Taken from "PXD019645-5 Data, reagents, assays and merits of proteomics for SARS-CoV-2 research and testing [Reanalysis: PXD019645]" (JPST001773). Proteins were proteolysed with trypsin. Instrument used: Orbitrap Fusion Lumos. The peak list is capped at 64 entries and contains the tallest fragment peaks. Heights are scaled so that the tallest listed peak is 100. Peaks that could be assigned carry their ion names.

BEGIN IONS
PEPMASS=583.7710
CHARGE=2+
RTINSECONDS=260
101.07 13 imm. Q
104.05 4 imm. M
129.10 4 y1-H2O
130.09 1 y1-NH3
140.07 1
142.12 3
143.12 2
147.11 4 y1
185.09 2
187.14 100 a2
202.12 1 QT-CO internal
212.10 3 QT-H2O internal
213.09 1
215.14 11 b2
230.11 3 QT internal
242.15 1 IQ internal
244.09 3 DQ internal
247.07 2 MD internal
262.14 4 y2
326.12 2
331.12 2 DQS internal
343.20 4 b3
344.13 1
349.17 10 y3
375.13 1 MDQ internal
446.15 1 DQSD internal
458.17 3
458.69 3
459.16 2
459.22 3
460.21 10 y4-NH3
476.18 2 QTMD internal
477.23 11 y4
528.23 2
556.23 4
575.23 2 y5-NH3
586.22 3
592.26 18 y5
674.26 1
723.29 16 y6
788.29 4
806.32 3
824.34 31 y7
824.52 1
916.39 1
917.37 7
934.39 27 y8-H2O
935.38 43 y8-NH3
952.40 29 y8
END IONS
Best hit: TIQTMDQSDK (0.99)
Elemental formula: C46H79N13O20S; Theoretical neutral mass: 1165.5285 Da; Error: -0.9 ppm; Share of listed intensity explained: 88%; Measured neutral mass: 1165.527 Da